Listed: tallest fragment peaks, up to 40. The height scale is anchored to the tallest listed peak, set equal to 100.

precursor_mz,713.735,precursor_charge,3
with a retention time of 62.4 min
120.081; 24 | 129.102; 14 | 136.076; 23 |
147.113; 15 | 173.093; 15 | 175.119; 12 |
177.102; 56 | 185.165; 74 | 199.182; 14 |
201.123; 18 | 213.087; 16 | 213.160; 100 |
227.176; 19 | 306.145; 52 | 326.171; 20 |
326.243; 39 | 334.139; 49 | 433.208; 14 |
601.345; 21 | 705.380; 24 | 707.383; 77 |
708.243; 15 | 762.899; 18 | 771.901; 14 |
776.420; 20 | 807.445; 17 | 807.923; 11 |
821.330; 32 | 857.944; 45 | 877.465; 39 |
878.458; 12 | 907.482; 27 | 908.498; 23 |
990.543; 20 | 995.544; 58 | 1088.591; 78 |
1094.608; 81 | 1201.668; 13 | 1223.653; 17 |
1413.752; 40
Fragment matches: 147.113 y1 | 1088.591 y9 | 1201.668 y10 | 601.345 y10^2 | 1413.752 y12 | 707.383 y12^2 | 771.901 y13^2 | 857.944 y15^2 | 907.482 y16^2 | 213.160 b2 | 326.243 b3 | 129.102 y1-H2O | 762.899 y13-H2O^2 | 185.165 a2 | 173.093 TA internal | 199.182 LI-CO internal | 201.123 VT internal | 213.087 PD internal | 227.176 LI internal | 326.171 PDL internal | 136.076 imm(Y)
Call: VLIVTAEPDLPYMRPPLSK - probable, 90%
Mods: none | Intensity explained: 55% | Bond coverage: 8 of 18 | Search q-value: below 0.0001 | Neutral mass: 2138.183 Da
Likely interfering peptide: M(ox)TTDENIMAQLTALQSETK/3 at m/z 714.34, with 705.380 y6 | 821.330 b7 | 877.465 y8 | 990.543 y9

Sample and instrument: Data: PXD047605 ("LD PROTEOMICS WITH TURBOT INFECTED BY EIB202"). The sample was sourced from Scophthalmus maximus. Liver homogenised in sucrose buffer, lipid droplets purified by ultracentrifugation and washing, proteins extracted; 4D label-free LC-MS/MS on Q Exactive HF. Digested with trypsin. Spectra from Q Exactive HF, fragmentation method HCD.